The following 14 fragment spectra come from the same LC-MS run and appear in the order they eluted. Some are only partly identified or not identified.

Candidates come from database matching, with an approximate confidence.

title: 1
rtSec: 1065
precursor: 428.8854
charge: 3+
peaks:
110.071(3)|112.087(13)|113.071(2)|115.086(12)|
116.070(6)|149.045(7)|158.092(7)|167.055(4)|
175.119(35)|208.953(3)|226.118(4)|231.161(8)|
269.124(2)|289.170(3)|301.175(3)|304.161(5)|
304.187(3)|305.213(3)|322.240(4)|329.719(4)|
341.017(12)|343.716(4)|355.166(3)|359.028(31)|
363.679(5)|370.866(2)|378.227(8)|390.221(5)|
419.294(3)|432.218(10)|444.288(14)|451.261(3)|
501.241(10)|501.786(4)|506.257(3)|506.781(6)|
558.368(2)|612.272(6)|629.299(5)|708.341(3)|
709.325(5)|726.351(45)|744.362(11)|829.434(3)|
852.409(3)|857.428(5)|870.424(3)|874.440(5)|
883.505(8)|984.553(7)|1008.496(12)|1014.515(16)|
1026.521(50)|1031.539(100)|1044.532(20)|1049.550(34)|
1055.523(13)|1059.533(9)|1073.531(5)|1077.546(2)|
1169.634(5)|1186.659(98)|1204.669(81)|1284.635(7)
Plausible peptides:
  [TMTpro]-RPQS[Phospho]QER | confident
Peak assignments: 726.35 = y(6)-H3PO4, 175.12 = y(1), 112.09 = imm R-NH3, 432.22 = y(3), 501.24 = y(4)-H3PO4, 883.51 = b(5)-H3PO4, 378.23 = b(4)-H3PO4(2+), 231.16 = b(1)(2+), 1284.64 = prec, 158.09 = y(1)-NH3, 506.78 = b(6)-H3PO4(2+), 363.68 = y(6)-H3PO4(2+), 304.16 = y(2), 629.30 = y(5)-H3PO4, 343.72 = b(3)(2+), 305.21 = intact tag, 558.37 = b(2)

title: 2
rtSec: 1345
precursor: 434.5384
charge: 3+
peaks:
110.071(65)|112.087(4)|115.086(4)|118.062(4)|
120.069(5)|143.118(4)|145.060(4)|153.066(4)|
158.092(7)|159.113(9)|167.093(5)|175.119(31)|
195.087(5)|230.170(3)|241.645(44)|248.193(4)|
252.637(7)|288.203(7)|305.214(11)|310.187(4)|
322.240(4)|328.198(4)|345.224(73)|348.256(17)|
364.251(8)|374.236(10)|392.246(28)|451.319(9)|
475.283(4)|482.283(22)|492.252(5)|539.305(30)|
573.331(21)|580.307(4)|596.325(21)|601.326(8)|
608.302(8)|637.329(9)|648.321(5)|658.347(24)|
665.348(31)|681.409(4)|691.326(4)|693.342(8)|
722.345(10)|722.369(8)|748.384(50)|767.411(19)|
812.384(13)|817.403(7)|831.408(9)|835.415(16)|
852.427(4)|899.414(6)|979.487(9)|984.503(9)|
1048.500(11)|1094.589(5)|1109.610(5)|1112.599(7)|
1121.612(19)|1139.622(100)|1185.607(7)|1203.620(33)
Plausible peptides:
  [TMTpro]-SM[Oxidation]S[Phospho]GGHGLR | confident
Peak assignments: 345.22 = y(3), 110.07 = imm H, 241.65 = y(4)(2+), 665.35 = y(7)-H3PO4, 175.12 = y(1), 539.31 = y(5), 392.25 = b(1), 482.28 = y(4), 596.33 = y(6), 812.38 = y(8)-H3PO4, 305.21 = intact tag, 722.35 = b(5)-H3PO4, 608.30 = b(3)-H3PO4, 364.25 = a(1), 158.09 = y(1)-NH3, 288.20 = y(2), 167.09 = internal-GH-CO, 195.09 = internal-GH, 475.28 = b(2)-CH4SO, 112.09 = imm R-NH3, 328.20 = y(3)-NH3

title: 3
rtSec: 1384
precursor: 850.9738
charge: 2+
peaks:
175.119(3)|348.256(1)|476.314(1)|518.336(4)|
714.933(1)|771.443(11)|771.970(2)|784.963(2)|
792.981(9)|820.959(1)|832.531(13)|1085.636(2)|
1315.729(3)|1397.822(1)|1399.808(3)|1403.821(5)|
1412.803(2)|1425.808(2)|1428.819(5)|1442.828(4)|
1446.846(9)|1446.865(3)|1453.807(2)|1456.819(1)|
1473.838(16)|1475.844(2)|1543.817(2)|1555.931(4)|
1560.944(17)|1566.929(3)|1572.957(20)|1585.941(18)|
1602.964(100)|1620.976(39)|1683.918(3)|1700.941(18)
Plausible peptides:
  [TMTpro]-GRPSS[Phospho]PQK[TMTpro]R | likely
  [TMTpro]-GRPS[Phospho]SPQK[TMTpro]R | unlikely
Peak assignments (first sequence): 1700.94 = prec, 832.53 = y(4), 771.44 = b(5)-H3PO4, 518.34 = b(2), 175.12 = y(1), 1085.64 = y(7)-H3PO4, 714.93 = b(8)-H3PO4(2+)

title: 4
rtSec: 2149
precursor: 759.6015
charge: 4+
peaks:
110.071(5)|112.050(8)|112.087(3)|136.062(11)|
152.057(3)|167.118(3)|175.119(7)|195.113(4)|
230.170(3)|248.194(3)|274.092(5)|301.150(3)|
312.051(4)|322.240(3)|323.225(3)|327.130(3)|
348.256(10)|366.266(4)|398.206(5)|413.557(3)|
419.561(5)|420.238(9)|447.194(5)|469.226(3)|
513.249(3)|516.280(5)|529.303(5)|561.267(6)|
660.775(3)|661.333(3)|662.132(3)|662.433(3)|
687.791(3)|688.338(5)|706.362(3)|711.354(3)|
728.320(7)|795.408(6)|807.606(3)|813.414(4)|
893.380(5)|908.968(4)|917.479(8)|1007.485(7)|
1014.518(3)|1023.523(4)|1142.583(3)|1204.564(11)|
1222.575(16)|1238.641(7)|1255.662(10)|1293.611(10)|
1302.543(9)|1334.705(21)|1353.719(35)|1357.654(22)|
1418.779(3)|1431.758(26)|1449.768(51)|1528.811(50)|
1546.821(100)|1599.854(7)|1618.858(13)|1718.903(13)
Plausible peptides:
  [TMTpro]-SHS[Phospho]GAS[Phospho]PDNTAPPPPPPRPQPSHSR | possible
  [TMTpro]-S[Phospho]HSGAS[Phospho]PDNTAPPPPPPRPQPSHSR | unlikely
  [TMTpro]-SHS[Phospho]GASPDNT[Phospho]APPPPPPRPQPSHSR | unlikely
  [TMTpro]-SHSGAS[Phospho]PDNT[Phospho]APPPPPPRPQPSHSR | unlikely
Peak assignments (first sequence): 1546.82 = y(14), 1449.77 = y(13), 1528.81 = y(14)-H2O, 1431.76 = y(13)-H2O, 1334.71 = y(12)-H2O, 1718.90 = y(16), 1255.66 = y(11), 1599.85 = y(15)-H2O, 175.12 = y(1), 1238.64 = y(11)-NH3, 516.28 = y(14)(3+), 447.19 = b(6)-H3PO4(2+), 893.38 = b(6)-H3PO4, 110.07 = imm H, 529.30 = b(2), 195.11 = internal-PP, 327.13 = internal-PDN, 167.12 = internal-PP-CO, 711.35 = y(6), 112.09 = imm R-NH3, 660.78 = b(10)-H3PO4(2+)

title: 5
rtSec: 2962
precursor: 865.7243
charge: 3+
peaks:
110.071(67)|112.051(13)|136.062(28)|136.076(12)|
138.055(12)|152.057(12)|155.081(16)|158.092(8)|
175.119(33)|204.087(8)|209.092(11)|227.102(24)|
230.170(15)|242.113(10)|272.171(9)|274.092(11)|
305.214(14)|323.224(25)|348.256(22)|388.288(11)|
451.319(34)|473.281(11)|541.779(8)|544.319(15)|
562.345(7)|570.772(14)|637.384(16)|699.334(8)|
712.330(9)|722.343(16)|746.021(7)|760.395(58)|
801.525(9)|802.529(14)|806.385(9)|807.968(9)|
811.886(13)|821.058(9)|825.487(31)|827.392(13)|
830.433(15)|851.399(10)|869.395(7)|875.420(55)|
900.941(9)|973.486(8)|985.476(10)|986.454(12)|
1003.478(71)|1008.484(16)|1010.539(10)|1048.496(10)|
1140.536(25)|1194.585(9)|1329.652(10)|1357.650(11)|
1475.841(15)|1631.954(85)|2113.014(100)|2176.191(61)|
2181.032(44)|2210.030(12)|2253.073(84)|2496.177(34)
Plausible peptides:
  [Acetyl]-TTAS[Phospho]PSQVRQNYHQDSEAAINR | probable
  [Acetyl]-TT[Phospho]ASPSQVRQNYHQDSEAAINR | unlikely
Peak assignments (first sequence): 2113.01 = y(18), 2253.07 = y(20)-H3PO4, 1003.48 = y(9), 110.07 = imm H, 760.40 = y(7), 875.42 = y(8), 175.12 = y(1), 1140.54 = y(10), 227.10 = b(2)-H2O, 1008.48 = y(17)(2+), 544.32 = y(5), 570.77 = y(10)(2+), 811.89 = b(14)-H3PO4(2+), 986.45 = y(9)-NH3, 136.08 = imm Y, 473.28 = y(4), 1357.65 = b(12)-H3PO4, 851.40 = y(14)(2+), 1048.50 = y(18)-NH3(2+), 985.48 = y(9)-H2O, 1194.59 = b(11)-H3PO4, 900.94 = y(15)(2+), 158.09 = y(1)-NH3, 869.40 = b(15)-H3PO4(2+)

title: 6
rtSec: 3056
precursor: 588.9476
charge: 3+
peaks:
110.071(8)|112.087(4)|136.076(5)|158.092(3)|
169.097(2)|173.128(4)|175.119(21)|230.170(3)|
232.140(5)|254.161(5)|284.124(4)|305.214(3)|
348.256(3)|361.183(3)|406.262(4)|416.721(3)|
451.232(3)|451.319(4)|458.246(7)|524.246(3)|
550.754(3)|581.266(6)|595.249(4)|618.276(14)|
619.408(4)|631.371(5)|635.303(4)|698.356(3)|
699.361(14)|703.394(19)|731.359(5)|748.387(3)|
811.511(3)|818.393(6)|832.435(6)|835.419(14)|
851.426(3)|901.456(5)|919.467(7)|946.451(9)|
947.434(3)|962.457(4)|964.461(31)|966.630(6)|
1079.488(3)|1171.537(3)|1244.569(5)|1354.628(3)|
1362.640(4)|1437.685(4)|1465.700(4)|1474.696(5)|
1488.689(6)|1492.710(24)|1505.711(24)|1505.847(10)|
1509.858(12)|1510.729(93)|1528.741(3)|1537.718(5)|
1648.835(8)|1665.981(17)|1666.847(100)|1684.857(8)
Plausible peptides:
  [TMTpro]-TLS[Phospho]DESLC[Carbamidomethyl]SGRR | probable
Peak assignments: 964.46 = y(8), 175.12 = y(1), 703.39 = b(4)-H3PO4, 835.42 = y(7), 618.28 = y(5)-NH3, 946.45 = y(8)-H2O, 919.47 = b(6)-H3PO4, 458.25 = y(4)-NH3, 818.39 = y(7)-NH3, 832.44 = b(5)-H3PO4, 731.36 = y(6)-NH3, 112.09 = imm R-NH3, 406.26 = b(1), 635.30 = y(5), 305.21 = intact tag, 947.43 = y(8)-NH3, 748.39 = y(6), 1079.49 = y(9), 158.09 = y(1)-NH3

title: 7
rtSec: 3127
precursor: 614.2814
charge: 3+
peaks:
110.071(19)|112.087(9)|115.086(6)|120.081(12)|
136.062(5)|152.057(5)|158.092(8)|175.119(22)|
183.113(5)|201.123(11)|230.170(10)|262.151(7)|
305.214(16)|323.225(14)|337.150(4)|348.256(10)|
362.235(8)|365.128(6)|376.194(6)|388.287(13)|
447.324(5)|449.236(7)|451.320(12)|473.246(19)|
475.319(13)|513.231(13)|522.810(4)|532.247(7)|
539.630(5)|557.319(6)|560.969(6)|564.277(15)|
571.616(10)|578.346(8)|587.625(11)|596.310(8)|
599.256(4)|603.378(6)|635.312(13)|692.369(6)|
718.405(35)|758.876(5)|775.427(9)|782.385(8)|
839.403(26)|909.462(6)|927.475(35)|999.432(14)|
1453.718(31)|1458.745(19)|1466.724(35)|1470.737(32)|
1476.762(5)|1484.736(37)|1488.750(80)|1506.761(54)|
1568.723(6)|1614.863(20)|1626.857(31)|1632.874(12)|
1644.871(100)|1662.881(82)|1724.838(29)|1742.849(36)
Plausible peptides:
  [TMTpro]-GLQDGLRS[Phospho]SS[Phospho]NSR | possible
  [TMTpro]-GLQDGLRS[Phospho]S[Phospho]SNSR | unlikely
Peak assignments (first sequence): 718.41 = b(4), 175.12 = y(1), 305.21 = intact tag, 513.23 = y(9)-H3PO4(2+), 475.32 = b(2), 112.09 = imm R-NH3, 775.43 = b(5), 362.24 = b(1), 158.09 = y(1)-NH3, 262.15 = y(2), 532.25 = y(5)-H3PO4, 376.19 = y(3), 557.32 = b(8)-H3PO4(2+), 603.38 = b(3), 447.32 = a(2), 522.81 = b(7)(2+)

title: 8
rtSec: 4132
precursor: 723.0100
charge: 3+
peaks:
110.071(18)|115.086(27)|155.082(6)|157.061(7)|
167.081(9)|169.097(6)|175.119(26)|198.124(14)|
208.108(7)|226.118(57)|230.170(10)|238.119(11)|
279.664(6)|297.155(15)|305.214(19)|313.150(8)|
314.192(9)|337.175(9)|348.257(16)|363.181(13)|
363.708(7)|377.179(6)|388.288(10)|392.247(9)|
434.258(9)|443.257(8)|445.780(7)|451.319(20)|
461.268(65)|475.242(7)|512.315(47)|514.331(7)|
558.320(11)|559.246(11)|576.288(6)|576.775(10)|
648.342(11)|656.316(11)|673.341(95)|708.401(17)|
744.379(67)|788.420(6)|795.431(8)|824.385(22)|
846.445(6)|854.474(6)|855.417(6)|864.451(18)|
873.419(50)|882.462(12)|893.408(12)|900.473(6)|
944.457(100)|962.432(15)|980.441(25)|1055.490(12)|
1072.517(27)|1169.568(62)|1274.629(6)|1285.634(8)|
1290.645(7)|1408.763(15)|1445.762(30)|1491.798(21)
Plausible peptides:
  [TMTpro]-SS[Phospho]PPASSPQAEAPTGGWR | confident
Peak assignments: 944.46 = y(9), 673.34 = y(6), 744.38 = y(7), 461.27 = b(2)-H3PO4, 1169.57 = y(11), 226.12 = internal-PQ, 873.42 = y(8), 1072.52 = y(10), 175.12 = y(1), 980.44 = b(7)-H2O, 824.39 = b(5), 305.21 = intact tag, 297.16 = internal-PQA, 198.12 = internal-PQ-CO, 893.41 = b(6)-H2O, 1055.49 = y(10)-NH3, 558.32 = b(3)-H3PO4, 559.25 = b(2), 656.32 = y(6)-NH3, 576.78 = y(11)-NH3(2+), 392.25 = b(1), 337.18 = y(6)(2+), 313.15 = internal-SPQ, 475.24 = y(4), 169.10 = internal-PA, 855.42 = y(8)-H2O, 900.47 = b(7)-H3PO4, 576.29 = y(5)

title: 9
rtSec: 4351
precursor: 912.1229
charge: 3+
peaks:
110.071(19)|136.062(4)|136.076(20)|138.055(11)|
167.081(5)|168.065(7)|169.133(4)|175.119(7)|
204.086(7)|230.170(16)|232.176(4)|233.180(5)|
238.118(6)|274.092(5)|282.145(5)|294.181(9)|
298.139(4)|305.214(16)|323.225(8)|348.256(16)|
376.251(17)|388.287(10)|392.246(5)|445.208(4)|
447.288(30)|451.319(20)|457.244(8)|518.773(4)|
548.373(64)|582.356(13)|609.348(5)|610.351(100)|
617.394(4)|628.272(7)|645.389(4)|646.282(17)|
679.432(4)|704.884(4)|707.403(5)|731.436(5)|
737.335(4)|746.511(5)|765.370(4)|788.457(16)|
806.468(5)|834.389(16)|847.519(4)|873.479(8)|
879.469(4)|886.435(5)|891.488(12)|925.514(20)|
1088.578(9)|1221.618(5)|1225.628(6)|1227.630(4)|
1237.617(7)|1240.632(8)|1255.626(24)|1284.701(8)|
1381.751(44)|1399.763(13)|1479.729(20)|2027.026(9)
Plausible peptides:
  [TMTpro]-AAYPPSYSNPPVYHGNS[Phospho]PK[TMTpro] | confident
Peak assignments: 610.35 = b(3), 548.37 = y(2), 1381.75 = y(10)-H3PO4, 447.29 = b(2), 1255.63 = b(9), 1479.73 = y(10), 925.51 = y(6)-H3PO4, 136.08 = imm Y, 451.32 = y(1), 110.07 = imm H, 646.28 = internal-PPSYSN, 376.25 = b(1), 305.21 = intact tag, 348.26 = a(1), 788.46 = y(5)-H3PO4, 582.36 = a(3), 891.49 = b(6), 2027.03 = y(16)-H3PO4, 1088.58 = y(7)-H3PO4, 294.18 = internal-PPV, 1284.70 = y(9)-H3PO4, 457.24 = internal-PPVY, 873.48 = b(6)-H2O, 1237.62 = b(9)-H2O, 707.40 = b(4), 731.44 = y(4)-H3PO4, 282.15 = internal-PPS, 886.44 = y(5), 879.47 = prec-H3PO4(3+), 445.21 = internal-YPPS, 1227.63 = a(9), 617.39 = y(3)-H3PO4

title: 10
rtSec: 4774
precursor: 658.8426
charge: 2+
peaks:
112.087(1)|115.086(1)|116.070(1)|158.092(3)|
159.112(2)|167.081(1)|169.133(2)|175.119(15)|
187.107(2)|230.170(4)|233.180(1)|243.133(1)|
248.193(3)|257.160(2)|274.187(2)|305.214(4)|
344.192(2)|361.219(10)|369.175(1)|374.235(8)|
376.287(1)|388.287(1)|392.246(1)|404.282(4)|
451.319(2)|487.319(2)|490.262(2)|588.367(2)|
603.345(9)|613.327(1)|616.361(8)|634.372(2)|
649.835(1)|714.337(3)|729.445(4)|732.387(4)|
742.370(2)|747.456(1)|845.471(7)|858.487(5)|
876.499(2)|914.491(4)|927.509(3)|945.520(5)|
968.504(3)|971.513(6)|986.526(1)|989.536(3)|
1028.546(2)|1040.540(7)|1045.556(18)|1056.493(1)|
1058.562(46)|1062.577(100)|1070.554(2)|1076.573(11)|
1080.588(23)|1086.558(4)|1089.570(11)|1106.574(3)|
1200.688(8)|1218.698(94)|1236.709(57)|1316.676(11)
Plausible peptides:
  [TMTpro]-S[Phospho]IELESVR | confident
Peak assignments: 175.12 = y(1), 1316.68 = prec, 361.22 = y(3), 603.35 = y(5), 616.36 = b(3)-H3PO4, 845.47 = y(7), 858.49 = b(5)-H3PO4, 945.52 = b(6)-H3PO4, 729.45 = b(4)-H3PO4, 732.39 = y(6), 305.21 = intact tag, 158.09 = y(1)-NH3, 714.34 = b(3), 274.19 = y(2), 487.32 = b(2)-H3PO4, 344.19 = y(3)-NH3, 490.26 = y(4), 257.16 = y(2)-NH3, 112.09 = imm R-NH3, 649.84 = prec-H2O(2+)

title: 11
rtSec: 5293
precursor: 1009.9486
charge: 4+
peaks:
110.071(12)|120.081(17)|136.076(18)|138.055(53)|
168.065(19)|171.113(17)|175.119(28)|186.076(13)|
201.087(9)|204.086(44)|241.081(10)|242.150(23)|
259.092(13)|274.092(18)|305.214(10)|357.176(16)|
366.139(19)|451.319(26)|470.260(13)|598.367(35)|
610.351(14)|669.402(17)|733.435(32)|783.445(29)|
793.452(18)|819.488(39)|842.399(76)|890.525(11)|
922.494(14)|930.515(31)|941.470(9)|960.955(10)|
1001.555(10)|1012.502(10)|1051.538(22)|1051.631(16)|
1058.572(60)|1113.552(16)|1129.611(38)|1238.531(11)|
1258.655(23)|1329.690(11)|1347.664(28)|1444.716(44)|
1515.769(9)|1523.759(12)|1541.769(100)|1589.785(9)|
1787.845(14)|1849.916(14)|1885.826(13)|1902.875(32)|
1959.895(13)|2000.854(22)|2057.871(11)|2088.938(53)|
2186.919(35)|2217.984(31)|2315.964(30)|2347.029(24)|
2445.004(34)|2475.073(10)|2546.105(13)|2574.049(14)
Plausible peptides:
  [TMTpro]-GVNFAEEPM[Oxidation]RS[Phospho]DSENGEEEEAAEAGAFNAPVINR | possible
  [TMTpro]-GVNFAEEPM[Oxidation]RSDS[Phospho]ENGEEEEAAEAGAFNAPVINR | possible
Peak assignments (first sequence): 1058.57 = y(10), 1129.61 = y(11), 598.37 = y(5), 930.52 = y(8), 783.45 = y(7), 175.12 = y(1), 1258.66 = y(12), 1051.54 = b(7), 793.45 = b(5), 120.08 = imm F, 669.40 = y(6), 1787.85 = y(17), 922.49 = b(6), 1885.83 = b(14)-CH4SO, 1329.69 = y(13), 305.21 = intact tag, 1001.56 = y(9)

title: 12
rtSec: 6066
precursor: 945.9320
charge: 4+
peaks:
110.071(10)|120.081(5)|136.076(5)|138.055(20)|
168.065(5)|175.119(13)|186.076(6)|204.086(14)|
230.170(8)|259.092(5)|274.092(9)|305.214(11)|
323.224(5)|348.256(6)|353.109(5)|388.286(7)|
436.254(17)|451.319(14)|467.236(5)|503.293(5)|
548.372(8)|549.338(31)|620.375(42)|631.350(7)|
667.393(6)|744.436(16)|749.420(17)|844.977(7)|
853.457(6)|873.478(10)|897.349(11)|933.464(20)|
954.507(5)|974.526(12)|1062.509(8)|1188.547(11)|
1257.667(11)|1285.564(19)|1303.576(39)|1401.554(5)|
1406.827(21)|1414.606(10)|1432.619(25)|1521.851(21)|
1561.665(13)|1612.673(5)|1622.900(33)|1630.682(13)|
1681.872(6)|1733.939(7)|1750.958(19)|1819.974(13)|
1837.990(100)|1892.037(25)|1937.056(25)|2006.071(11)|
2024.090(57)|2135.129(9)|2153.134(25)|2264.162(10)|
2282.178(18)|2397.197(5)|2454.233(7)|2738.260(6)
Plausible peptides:
  [TMTpro]-MLAES[Phospho]DES[Phospho]GDEESVSQTDK[TMTpro]TELQNTLR | probable
Peak assignments: 1837.99 = y(13), 2024.09 = y(15), 620.38 = b(3), 1622.90 = y(11), 549.34 = b(2), 2153.13 = y(16), 1937.06 = y(14), 1406.83 = y(9), 1521.85 = y(10), 933.46 = b(6)-H3PO4, 1750.96 = y(12), 2282.18 = y(17), 749.42 = b(4), 436.25 = b(1), 744.44 = y(6), 1819.97 = y(13)-H2O, 175.12 = y(1), 974.53 = y(8), 305.21 = intact tag, 2006.07 = y(15)-H2O, 873.48 = y(7), 2264.16 = y(17)-H2O, 2135.13 = y(16)-H2O, 1062.51 = b(7)-H3PO4, 631.35 = y(5), 1733.94 = y(12)-NH3, 2454.23 = y(19), 503.29 = y(4), 2397.20 = y(18), 1401.55 = b(10)-H3PO4, 259.09 = internal-EE

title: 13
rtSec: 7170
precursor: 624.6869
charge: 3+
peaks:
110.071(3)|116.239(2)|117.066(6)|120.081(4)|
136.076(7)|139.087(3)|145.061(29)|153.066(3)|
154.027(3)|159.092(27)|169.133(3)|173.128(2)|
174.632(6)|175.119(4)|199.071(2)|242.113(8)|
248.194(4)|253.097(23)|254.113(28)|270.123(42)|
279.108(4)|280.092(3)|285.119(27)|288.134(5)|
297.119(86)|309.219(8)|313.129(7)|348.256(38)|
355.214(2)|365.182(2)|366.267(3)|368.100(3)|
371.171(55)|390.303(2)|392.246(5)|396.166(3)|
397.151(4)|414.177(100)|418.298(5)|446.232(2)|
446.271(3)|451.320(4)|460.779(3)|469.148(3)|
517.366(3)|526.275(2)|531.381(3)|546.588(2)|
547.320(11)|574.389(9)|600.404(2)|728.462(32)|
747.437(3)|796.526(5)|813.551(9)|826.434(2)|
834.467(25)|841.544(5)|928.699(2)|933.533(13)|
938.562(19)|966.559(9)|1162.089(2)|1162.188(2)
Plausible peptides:
  [TMTpro]-LIS[Phospho]QIVSSITASLR | probable
Peak assignments: 728.46 = b(4)-H3PO4, 834.47 = y(8), 933.53 = y(9), 547.32 = y(5), 418.30 = b(1), 841.54 = b(5)-H3PO4, 175.12 = y(1), 446.27 = y(4), 531.38 = b(2), 747.44 = y(7), 390.30 = a(1), 826.43 = b(4), 600.40 = b(3)-H3PO4

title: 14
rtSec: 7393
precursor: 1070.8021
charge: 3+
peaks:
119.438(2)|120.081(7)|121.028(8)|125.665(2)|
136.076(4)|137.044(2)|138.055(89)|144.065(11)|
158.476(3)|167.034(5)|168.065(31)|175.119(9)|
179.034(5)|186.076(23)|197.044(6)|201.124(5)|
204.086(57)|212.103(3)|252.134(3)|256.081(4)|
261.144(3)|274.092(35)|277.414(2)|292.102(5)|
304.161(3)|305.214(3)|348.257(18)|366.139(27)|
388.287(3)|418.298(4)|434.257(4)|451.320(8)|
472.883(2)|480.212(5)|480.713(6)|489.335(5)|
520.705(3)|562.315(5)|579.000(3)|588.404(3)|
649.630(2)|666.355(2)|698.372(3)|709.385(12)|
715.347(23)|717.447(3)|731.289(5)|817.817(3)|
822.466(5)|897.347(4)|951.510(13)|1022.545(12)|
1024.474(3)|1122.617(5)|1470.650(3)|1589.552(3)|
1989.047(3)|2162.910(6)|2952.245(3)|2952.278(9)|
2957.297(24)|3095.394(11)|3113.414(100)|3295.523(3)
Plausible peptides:
  [TMTpro]-EQFLEAVTVSAGDEEEDEDGS[Phospho]REER | probable
Peak assignments: 715.35 = y(6)-H3PO4, 951.51 = b(5), 1022.55 = b(6), 709.39 = b(3), 175.12 = y(1), 120.08 = imm F, 480.71 = y(8)-H3PO4(2+) M+1, 822.47 = b(4), 480.21 = y(8)-H3PO4(2+), 562.32 = b(2), 731.29 = y(12)-H3PO4(2+), 434.26 = b(1), 304.16 = y(2), 305.21 = intact tag

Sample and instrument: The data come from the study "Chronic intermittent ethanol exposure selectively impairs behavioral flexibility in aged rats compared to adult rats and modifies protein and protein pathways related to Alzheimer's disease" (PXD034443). This one is from Rattus norvegicus. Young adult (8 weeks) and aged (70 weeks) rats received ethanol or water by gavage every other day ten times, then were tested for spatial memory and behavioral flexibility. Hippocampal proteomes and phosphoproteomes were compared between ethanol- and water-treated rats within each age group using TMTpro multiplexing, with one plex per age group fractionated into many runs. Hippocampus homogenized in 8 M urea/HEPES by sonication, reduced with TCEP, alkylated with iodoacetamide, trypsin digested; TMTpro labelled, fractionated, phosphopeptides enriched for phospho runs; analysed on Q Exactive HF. Sample conditions: material: hippocampus; time: aged (70 weeks old at start); extract: phosphopeptide enrichment; tmt mix: ethanol gavage and water gavage rats; fraction: 4. The proteins were cleaved with trypsin. Instrument for these spectra: Q Exactive HF.